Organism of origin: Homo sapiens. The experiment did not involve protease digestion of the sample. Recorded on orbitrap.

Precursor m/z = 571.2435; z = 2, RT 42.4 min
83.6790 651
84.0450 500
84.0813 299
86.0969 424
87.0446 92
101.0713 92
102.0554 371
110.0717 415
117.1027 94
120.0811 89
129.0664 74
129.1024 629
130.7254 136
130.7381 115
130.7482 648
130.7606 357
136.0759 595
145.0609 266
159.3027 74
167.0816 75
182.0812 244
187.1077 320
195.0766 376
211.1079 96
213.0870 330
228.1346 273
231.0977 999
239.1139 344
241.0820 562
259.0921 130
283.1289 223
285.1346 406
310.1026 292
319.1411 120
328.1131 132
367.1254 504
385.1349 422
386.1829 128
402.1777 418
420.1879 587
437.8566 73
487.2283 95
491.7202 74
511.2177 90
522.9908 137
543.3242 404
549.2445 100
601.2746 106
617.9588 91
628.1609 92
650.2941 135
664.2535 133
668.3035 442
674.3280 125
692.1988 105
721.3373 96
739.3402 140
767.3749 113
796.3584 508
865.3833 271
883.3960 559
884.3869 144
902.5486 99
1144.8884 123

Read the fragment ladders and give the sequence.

With m/z 571.2435 and charge 2+, the precursor has a neutral mass of 1140.472 Da.

y series, C-terminal residue first, counted from water plus a proton (19.018):
y1 182.0812: +163.0634 = Y
y2 283.1289: +101.0477 = T
y3 420.1879: +137.0590 = H
y5 668.3035: +248.1156 = a gap (could be F + T, in either order)
y6 739.3402: +71.0367 = A
y7 796.3584: +57.0182 = G
y8 883.3960: +87.0376 = S
MH+ exceeds the last y ion by 258.08, corresponding to possibly E + E

These singly charged ions give only part of the sequence: (258.08 Da)SGA(248.1156 Da)HTY.

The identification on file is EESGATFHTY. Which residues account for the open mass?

EE weighs 258.085, for the gap of 258.08.
TF weighs 248.116, for the gap of 248.1156.
Calculated mass 1140.472 Da; observed 1140.472 Da.

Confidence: confident
Interpreted peaks: 231.0977 is a2; 136.0759 is imm(Y); 420.1879 is y3; 241.0820 is b2-H2O; 883.3960 is y8; 796.3584 is y7; 84.0450 is imm(E-H2O); 668.3035 is y5; 385.1349 is b4-H2O; 402.1777 is y3-H2O; 110.0717 is imm(H); 285.1346 is internal-FH; 102.0554 is a1; 239.1139 is internal-HT; 865.3833 is y8-H2O; 145.0609 is internal-SG; 182.0812 is y1; 283.1289 is y2; 739.3402 is y6; 650.2941 is y5-H2O; 328.1131 is b3-H2O; 259.0921 is b2; 386.1829 is internal-TFH; 549.2445 is y4-H2O; 721.3373 is y6-H2O; 487.2283 is internal-TFHT; 101.0713 is internal-GA-CO; 120.0811 is imm(F); 129.0664 is internal-GA